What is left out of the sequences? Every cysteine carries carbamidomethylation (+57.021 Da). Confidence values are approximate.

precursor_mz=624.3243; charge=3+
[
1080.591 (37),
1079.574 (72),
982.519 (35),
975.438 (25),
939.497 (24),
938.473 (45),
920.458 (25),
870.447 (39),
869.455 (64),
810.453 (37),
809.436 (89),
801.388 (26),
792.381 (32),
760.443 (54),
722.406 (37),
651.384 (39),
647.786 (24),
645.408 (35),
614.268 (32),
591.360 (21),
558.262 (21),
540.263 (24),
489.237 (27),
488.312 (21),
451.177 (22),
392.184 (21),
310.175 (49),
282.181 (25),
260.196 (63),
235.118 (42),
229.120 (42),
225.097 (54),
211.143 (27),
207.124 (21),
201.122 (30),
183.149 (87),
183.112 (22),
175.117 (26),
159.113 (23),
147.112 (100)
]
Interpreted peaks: [(147.11, "y1"), (1079.57, "y9"), (869.46, "y7"), (260.20, "y2"), (982.52, "y8"), (792.38, "b7"), (489.24, "int(PLYD)"), (540.26, "b5-H2O"), (159.11, "a2"), (591.36, "y5"), (558.26, "b5")]
Candidate: VSHSFPHPLYDMSLLK
Assignment confidence: 90%
Mods: none
Precursor mass error: +3.4 ppm
Explained intensity: 31%
Source protein: Prostate-specific antigen (KLK3, P07288)
Protein positions: 92-107
Taxon: Homo sapiens
Specificity: one end was not made by the enzyme
Order not fixed by the main ion series: V1-F5, P6-H7, Y10-D11, M12-L14

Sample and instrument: Species of origin: Homo sapiens. Sample conditions: material: whole ejaculate; clinical group: healthy normozoospermic fertile. Proteins were cut into peptides with trypsin. Acquired on Q Exactive HF.